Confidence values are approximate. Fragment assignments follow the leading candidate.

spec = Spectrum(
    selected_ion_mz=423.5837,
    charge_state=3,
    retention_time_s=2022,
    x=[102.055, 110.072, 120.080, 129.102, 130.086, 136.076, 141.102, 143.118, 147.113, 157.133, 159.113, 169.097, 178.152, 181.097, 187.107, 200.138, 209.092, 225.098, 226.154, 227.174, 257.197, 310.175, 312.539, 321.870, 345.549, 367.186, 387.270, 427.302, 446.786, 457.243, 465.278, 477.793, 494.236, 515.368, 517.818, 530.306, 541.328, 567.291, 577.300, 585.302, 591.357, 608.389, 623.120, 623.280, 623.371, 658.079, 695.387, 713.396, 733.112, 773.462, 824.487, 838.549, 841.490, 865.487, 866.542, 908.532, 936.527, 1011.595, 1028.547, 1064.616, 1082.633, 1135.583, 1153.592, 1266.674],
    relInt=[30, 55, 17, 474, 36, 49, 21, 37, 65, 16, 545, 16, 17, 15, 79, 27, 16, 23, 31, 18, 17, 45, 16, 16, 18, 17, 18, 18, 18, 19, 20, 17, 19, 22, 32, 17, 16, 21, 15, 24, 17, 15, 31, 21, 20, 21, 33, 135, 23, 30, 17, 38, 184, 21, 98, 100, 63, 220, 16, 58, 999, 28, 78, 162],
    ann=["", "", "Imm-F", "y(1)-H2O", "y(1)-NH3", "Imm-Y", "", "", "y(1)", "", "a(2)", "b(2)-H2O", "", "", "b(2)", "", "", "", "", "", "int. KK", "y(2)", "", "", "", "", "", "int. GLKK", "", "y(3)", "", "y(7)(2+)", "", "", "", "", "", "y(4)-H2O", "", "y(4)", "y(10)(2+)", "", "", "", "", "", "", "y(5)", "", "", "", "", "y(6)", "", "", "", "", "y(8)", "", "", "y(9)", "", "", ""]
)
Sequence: SVAGLKKQFYK
Certainty: very high
Could also be: none in contention
Mods: none
Elemental formula: C60H97N15O15
Cleavages seen: 10 of 10
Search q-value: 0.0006
Taxon: Homo sapiens
Neutral mass: 1267.729 Da

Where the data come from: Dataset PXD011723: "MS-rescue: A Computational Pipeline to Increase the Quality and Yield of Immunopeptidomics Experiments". The sample was obtained from Homo sapiens. The analysis was done without digesting the sample with a protease. Spectra were acquired on Orbitrap Fusion Lumos.